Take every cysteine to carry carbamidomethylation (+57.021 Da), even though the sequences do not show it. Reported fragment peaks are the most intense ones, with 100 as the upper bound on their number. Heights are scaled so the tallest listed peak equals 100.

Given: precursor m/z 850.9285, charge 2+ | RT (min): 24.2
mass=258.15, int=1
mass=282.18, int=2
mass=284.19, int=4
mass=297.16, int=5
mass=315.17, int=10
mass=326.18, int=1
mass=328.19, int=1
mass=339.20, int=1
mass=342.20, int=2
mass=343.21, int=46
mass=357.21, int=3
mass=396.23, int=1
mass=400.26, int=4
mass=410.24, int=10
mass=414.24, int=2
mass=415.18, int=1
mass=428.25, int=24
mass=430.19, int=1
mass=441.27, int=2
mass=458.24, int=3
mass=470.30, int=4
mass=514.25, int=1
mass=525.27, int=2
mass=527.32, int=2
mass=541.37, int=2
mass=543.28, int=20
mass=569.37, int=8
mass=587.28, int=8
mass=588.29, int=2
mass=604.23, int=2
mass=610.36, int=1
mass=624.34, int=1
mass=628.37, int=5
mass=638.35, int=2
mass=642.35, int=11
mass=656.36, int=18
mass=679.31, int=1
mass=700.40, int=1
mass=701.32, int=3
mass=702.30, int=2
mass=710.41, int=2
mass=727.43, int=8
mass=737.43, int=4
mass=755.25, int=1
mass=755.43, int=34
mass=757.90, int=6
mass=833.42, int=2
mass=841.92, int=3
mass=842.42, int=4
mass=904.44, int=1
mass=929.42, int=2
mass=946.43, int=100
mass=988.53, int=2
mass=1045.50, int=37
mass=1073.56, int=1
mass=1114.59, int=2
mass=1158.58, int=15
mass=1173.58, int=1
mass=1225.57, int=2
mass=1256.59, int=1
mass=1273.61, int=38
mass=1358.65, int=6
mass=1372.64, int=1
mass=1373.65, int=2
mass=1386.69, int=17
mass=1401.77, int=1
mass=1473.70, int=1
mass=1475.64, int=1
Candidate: GEKIDIVPFDEDPAR, probability 0.99
Modifications: none
Formula: C75H117N19O26
Mass error: +0.4 ppm
Matched intensity: 87%
Backbone bonds with an ion: 10 of 14
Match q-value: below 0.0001
Protein's organism: Myxococcus xanthus
Precursor neutral mass: 1699.842 Da
Matched peaks: 258.15 [int(EK)], 297.16 [b(3)-H2O], 315.17 [b(3)], 326.18 [y(3)-NH3], 328.19 [int(DIV)], 342.20 [int(IDI)], 343.21 [y(3)], 357.21 [int(KID)], 400.26 [a(4)], 410.24 [b(4)-H2O], 428.25 [b(4)], 441.27 [int(IDIV)], 458.24 [y(4)], 470.30 [int(KIDI)], 525.27 [b(5)-H2O], 543.28 [b(5)], 587.28 [y(5)], 604.23 [int(PFDED)], 628.37 [a(6)], 638.35 [b(6)-H2O], 656.36 [b(6)], 702.30 [y(6)], 727.43 [a(7)], 737.43 [b(7)-H2O], 755.43 [b(7)], 757.90 [y(13)^2+], 841.92 [p-H2O^2+], 842.42 [p-H2O^2+ iso1], 946.43 [y(8)], 1045.50 [y(9)], 1114.59 [b(10)], 1158.58 [y(10)], 1273.61 [y(11)], 1358.65 [b(12)], 1386.69 [y(12)]

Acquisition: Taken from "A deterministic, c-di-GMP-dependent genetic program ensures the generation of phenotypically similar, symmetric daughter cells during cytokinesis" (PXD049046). Derived from Myxococcus xanthus. Recorded for this sample: material: cells; treatment: biotin 100 µM and cephalexin 35 µg/ml; time: 4 h; medium: 1% CTT liquid medium; extract: streptavidin enrichment of biotinylated proteins, on-bead tryptic digest. Cleavage enzyme: trypsin. Setup: Orbitrap Exploris 480, HCD.